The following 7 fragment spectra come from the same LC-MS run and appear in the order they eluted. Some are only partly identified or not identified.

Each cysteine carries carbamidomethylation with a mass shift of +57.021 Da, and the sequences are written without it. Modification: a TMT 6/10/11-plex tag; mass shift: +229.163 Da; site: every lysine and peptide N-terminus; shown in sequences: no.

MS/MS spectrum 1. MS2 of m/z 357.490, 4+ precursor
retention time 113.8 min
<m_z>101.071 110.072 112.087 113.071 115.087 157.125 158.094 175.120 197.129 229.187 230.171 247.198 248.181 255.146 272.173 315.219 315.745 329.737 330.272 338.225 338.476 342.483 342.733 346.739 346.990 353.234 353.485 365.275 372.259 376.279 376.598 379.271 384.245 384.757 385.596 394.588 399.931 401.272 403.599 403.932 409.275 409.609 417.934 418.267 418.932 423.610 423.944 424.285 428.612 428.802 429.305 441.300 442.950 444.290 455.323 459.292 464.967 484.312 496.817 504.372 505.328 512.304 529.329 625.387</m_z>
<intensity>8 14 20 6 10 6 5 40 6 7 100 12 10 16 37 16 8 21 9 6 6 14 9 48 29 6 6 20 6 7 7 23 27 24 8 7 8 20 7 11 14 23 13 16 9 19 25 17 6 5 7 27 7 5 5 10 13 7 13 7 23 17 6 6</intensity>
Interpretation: unassigned
Measured neutral mass: 1425.931 Da

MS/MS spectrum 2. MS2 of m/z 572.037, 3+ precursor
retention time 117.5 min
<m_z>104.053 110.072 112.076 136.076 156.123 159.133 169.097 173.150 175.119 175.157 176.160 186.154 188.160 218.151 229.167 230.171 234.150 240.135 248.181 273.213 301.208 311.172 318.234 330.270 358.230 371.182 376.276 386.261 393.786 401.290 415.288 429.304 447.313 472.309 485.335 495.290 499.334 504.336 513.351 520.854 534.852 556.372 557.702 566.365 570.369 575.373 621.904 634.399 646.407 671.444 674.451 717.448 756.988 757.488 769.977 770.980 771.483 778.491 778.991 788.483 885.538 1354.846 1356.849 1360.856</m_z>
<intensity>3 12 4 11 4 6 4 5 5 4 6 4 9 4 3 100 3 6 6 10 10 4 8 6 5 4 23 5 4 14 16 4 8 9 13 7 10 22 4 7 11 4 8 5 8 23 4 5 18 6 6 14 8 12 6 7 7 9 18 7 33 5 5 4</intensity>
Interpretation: no confident match
Measured neutral mass: 1713.089 Da

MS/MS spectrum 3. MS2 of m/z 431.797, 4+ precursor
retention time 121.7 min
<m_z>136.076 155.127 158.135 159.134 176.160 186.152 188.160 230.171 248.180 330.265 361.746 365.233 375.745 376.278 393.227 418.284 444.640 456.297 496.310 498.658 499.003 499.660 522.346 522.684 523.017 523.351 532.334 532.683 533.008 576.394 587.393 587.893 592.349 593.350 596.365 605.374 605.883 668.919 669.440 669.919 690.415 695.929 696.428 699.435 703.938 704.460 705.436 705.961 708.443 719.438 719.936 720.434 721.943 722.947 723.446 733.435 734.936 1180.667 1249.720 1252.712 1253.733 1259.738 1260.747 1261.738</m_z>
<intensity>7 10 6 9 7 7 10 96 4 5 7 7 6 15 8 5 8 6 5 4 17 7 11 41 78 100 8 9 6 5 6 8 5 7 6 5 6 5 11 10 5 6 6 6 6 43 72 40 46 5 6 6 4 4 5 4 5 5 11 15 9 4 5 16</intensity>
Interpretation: unknown
Measured neutral mass: 1723.159 Da

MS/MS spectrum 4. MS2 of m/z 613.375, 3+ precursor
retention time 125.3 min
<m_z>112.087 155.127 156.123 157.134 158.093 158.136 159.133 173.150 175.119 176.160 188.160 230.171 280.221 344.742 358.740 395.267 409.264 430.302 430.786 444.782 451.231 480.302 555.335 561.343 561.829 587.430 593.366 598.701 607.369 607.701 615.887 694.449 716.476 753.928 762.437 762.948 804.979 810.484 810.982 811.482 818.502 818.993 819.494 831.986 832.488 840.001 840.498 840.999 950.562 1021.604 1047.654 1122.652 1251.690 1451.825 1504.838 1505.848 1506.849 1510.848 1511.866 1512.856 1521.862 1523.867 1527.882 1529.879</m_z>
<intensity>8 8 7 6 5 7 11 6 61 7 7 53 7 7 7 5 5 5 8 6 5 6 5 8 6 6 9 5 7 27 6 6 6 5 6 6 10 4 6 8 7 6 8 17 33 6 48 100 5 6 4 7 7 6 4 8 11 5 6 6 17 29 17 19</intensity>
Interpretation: no reliable match
Measured neutral mass: 1837.103 Da

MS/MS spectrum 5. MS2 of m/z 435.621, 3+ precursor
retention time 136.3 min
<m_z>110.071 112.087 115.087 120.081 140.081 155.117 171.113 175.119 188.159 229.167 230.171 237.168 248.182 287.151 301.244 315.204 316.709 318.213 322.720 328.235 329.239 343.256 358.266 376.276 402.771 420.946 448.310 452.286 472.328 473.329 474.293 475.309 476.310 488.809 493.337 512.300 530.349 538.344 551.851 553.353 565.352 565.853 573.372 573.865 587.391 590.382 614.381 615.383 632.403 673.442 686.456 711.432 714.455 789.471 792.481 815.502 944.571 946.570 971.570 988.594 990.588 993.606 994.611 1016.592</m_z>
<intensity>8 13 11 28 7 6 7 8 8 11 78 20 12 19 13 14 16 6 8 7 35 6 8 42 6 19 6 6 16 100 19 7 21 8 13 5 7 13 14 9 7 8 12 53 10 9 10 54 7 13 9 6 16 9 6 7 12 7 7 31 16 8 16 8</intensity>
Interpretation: VFRVTPK, low
Measured neutral mass: 1303.841 Da
Assigned peaks:
| m/z | ion |
|---|---|
| 112.087 | immonium R-NH3 |
| 120.081 | immonium F |
| 230.171 | whole tag |
| 237.168 | y2 2+ |
| 301.244 | a1 |
| 316.709 | b3 2+ |
| 329.239 | b1 |
| 358.266 | y1-H2O |
| 376.276 | y1 |
| 448.310 | a2 |
| 473.329 | y2 |
| 476.310 | b2 |
| 488.809 | y6 2+ |
| 615.383 | b3-NH3 |
| 632.403 | b3 |
| 673.442 | y4 |
| 714.455 | b4-NH3 |
| 815.502 | b5-NH3 |

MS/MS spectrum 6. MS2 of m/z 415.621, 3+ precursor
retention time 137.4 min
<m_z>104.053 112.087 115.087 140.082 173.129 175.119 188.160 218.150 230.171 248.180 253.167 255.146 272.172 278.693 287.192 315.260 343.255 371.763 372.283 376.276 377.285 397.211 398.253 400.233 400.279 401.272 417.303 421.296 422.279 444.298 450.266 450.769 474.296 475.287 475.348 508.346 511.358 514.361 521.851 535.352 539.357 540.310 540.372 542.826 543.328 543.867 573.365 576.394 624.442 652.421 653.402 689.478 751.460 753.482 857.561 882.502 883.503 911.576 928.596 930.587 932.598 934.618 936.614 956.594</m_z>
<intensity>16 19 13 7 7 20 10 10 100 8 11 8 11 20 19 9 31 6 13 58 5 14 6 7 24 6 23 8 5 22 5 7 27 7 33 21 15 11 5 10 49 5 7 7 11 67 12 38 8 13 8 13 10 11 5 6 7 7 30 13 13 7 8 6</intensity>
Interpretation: GLRITVK, fairly high
Molecular formula: C51[13C]8H107N13[15N]2O13
Explained intensity: 39%
Protein: Large ribosomal subunit protein uL11 (Rpl12, P35979)
Protein positions: 55-61
Species: Mus musculus
Measured neutral mass: 1243.841 Da
Order taken from the database: none
Assigned peaks:
| m/z | ion |
|---|---|
| 112.087 | immonium R-NH3 |
| 230.171 | whole tag |
| 278.693 | b3 2+ |
| 287.192 | b1 |
| 372.283 | a2 |
| 376.276 | y1 |
| 400.279 | b2 |
| 475.348 | y2 |
| 539.357 | b3-NH3 |
| 576.394 | y3 |
| 689.478 | y4 |
| 753.482 | b5-NH3 |

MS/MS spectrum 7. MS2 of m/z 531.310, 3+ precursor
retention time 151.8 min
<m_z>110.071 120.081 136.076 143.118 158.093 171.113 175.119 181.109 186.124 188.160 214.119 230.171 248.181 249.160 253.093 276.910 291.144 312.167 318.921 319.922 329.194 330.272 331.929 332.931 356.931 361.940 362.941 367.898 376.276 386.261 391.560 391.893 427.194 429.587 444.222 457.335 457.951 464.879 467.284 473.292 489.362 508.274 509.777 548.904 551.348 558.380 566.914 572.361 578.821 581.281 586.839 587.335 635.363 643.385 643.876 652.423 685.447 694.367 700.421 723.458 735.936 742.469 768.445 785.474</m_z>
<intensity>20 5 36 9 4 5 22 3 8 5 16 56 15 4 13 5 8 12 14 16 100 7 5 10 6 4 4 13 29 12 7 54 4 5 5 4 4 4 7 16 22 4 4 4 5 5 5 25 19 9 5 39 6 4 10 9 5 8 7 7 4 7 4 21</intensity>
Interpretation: no confident match
Measured neutral mass: 1590.908 Da

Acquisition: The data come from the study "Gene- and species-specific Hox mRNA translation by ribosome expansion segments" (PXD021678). Sample source (organism): Mus musculus. Conditions of this sample: strain: C3H/10T1/2; material: cell lysate; extract: 4xS1m aptamer RNA pulldown, RNase A eluate. Digestion of the proteins employed trypsin. Recorded with HCD fragmentation (instrument: LTQ Orbitrap Elite).